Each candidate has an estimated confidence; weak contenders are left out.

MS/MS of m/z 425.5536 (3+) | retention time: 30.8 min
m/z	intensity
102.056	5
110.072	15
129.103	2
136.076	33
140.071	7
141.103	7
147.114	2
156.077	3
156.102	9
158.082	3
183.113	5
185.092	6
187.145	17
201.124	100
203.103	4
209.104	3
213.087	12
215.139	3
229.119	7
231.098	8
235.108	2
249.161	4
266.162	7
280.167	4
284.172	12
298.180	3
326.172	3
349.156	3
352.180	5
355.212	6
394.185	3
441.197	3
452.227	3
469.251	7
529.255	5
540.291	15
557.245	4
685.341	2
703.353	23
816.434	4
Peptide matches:
1) DIETIYANAHK: 99%
Mods: none; Monoisotopic mass: 1273.6303 Da; Bond coverage: 8 of 10; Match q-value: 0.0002; Organism: Dictyostelium discoideum; Precursor neutral mass: 1273.639 Da; Order not fixed by the main ion series: D1-I2, E3-T4
Fragment annotation: 102.056 imm E | 110.072 imm H | 129.103 y1-H2O+ | 136.076 imm Y | 147.114 y1+ | 187.145 TI-CO internal | 201.124 a2+ | 203.103 ET-CO internal | 209.104 AH internal | 213.087 ET-H2O internal | 215.139 TI internal | 229.119 b2+ | 231.098 ET internal | 235.108 YA internal | 266.162 y2-H2O+ | 284.172 y2+ | 352.180 y6++ | 355.212 y3+ | 394.185 ANAH internal | 441.197 b4-H2O+ | 452.227 y4-NH3+ | 469.251 y4+ | 540.291 y5+ | 703.353 y6+ | 816.434 y7+

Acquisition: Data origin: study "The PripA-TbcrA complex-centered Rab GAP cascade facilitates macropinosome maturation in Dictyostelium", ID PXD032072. Sample species: Dictyostelium discoideum. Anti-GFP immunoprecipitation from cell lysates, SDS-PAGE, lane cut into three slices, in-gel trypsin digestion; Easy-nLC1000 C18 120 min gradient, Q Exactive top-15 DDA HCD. The digestion used trypsin. The measurements used Q Exactive as the mass spectrometer and HCD for fragmentation.